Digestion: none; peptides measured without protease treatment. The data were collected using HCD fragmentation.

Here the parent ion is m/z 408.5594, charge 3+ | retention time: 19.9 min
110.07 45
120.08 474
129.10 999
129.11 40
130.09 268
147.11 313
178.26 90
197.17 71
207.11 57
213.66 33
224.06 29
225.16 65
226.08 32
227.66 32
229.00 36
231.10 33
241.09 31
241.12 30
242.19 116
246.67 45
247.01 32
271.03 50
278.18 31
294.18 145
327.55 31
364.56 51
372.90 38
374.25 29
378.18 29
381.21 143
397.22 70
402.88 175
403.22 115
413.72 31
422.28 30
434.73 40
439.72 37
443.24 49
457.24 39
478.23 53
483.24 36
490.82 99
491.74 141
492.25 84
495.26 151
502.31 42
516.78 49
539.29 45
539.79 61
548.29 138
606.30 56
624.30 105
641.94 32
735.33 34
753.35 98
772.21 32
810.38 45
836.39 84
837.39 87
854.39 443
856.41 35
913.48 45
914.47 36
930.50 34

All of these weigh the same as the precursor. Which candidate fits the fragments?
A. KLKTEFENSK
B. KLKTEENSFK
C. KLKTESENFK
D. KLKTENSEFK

Answer B: KLKTEENSFK. Count of matched b and y ions: 8 for A, 12 for B, 10 for C and 10 for D.

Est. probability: 99%
Annotated peaks:
mz,ion
120.08,F immonium
129.10,y1-H2O
130.09,y1-NH3
147.11,y1
225.16,b2-NH3
227.66,b4-NH3++
231.10,int(TE)
242.19,b2
294.18,y2
381.21,y3
402.88,p-NH3+++
413.72,b7-NH3++
457.24,b8-NH3++
478.23,y4-NH3
483.24,y8-NH3++
491.74,y8++
495.26,y4
539.29,b9++
539.79,y9-NH3++
548.29,y9++
606.30,y5-H2O
624.30,y5
735.33,y6-H2O
753.35,y6
836.39,y7-H2O
837.39,y7-H2O M+1
854.39,y7
913.48,b8-NH3
930.50,b8